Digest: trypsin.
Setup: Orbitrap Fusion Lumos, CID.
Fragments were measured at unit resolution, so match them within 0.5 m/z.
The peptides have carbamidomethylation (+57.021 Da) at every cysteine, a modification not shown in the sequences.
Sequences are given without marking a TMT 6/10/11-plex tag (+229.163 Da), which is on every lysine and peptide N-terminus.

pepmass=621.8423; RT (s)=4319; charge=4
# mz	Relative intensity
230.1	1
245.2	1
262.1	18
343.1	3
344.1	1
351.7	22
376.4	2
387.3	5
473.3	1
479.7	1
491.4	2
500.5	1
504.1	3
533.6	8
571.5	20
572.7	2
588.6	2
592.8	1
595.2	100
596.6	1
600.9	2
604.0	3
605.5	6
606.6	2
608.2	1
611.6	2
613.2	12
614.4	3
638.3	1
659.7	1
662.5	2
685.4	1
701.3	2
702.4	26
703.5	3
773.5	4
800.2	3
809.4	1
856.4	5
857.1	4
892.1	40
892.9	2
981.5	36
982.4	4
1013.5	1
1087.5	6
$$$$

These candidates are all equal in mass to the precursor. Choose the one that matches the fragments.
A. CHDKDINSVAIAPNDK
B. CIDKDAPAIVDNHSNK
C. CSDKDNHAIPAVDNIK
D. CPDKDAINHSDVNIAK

Candidate A. The counts of b and y ions that match are 18 for A, 5 for B, 4 for C and 8 for D.

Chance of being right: 99%
Interpreted peaks:
mz,ion
491.4,y2
605.5,y3
702.4,y4
351.7,y4++
773.5,y5
387.3,y5++
800.2,b10++
856.4,b11++
571.5,b11+++
892.1,b12++
595.2,b12+++
981.5,b4-H2O
606.6,y3 isotope
703.5,y4 isotope
982.4,b4-H2O isotope